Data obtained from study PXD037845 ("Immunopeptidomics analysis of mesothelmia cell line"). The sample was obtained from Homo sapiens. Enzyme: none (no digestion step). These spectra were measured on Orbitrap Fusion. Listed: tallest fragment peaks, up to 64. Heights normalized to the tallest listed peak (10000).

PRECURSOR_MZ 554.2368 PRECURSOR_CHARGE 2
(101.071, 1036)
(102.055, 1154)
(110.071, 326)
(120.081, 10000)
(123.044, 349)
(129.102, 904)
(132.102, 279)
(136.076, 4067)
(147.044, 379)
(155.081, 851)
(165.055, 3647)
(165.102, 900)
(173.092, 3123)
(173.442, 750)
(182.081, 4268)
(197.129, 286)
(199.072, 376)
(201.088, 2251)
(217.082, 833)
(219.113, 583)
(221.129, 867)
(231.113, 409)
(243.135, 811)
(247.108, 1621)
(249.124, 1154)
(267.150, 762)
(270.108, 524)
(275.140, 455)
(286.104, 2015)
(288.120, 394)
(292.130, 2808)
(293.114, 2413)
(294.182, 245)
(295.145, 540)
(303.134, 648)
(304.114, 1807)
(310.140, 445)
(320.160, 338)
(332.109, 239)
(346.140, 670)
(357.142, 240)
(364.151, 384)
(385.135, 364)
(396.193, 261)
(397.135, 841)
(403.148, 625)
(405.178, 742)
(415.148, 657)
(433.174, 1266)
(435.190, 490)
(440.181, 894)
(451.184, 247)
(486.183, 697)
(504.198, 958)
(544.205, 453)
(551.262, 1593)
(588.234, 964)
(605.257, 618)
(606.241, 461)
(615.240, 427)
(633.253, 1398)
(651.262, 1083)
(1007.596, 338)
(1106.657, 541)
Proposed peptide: AESDTFFQY, probability 0.99
Mods: none; Formula: C51H66N10O18; Matched intensity: 68%; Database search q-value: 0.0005; Source protein: Protein FAM110C (FAM110C, Q1W6H9); Residues: 213-221; Neutral mass: 1106.459 Da
Peaks accounted for: 101.071 = imm. Q, 102.055 = imm. E, 120.081 = imm. F, 136.076 = imm. Y, 173.092 = a2, 182.081 = y1, 199.072 = internal-ES-18, 201.088 = b2, 217.082 = internal-ES, 221.129 = internal-TF-28, 231.113 = internal-TF-18, 249.124 = internal-TF, 267.150 = internal-FF-28, 270.108 = b3-18, 286.104 = internal-SDT-18, 288.120 = b3, 292.130 = y2-18, 293.114 = y2-17, 295.145 = internal-FF, 304.114 = internal-SDT, 310.140 = y2, 332.109 = internal-ESD, 346.140 = internal-DTF-18, 364.151 = internal-DTF, 385.135 = b4-18, 396.193 = internal-TFF, 403.148 = b4, 440.181 = y3-17, 451.184 = internal-SDTF, 486.183 = b5-18, 504.198 = b5, 633.253 = b6-18, 651.262 = b6